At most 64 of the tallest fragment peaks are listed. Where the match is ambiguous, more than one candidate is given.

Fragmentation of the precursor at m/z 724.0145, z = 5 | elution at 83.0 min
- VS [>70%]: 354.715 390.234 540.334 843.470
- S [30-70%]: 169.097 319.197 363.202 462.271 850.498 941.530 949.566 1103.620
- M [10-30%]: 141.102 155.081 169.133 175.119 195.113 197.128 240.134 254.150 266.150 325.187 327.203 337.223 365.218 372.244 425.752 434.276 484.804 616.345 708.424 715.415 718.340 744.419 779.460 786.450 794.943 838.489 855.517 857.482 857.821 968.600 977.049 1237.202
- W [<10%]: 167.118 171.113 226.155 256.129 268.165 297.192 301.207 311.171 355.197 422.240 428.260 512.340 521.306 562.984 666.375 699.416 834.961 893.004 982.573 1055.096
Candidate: (+229.16)-AAPAPAAAVPPPAVPGVAPVPTGVFTDIPISNIRR
Est. probability: 99%
Other candidates: none close
Mods: a TMT 6/10/11-plex tag on the N-terminus
Chemical formula: C164[13C]4H272N43[15N]O44
Precursor mass error: -3.9 ppm
Bonds covered: 21 of 34
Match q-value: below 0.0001
Measured neutral mass: 3615.036 Da
Order taken from the database: P3-A4, P5-A6, P12-V14, G16-V17, G23-V24, F25-D27, P29-R34
Labelled peaks:
141.102,internal AP-CO
155.081,internal PG
167.118,internal PP-CO
169.097,internal AP
169.133,internal VP-CO
171.113,internal AV
175.119,y1
195.113,internal PP
197.128,internal VP
240.134,internal APA
254.150,internal VPG
256.129,internal PTG
266.150,internal PAP
268.165,internal AVP
301.207,b1
311.171,internal APAA
325.187,internal AVPG
355.197,internal VPTG
363.202,internal PPPA
365.218,internal AVPP
372.244,b2
422.240,internal PAVPG
428.260,y7²⁺
462.271,internal PPPAV
484.804,y8²⁺
512.340,a4
521.306,internal PAVPGV
540.334,b4
666.375,y11²⁺
708.424,b6
744.419,y13²⁺
779.460,b7
794.943,y14²⁺
834.961,y15-NH3²⁺
838.489,y7-NH3
843.470,y15²⁺
850.498,b8
855.517,y7
857.482,y25³⁺
857.821,y25³⁺ M+1
893.004,y16²⁺
941.530,y17²⁺
949.566,b9
968.600,y8
977.049,y18²⁺
1055.096,y20²⁺
1103.620,y21²⁺
1237.202,y24²⁺

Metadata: The sample is from Equus caballus. Protease: trypsin. MS/MS acquired on Q Exactive HF.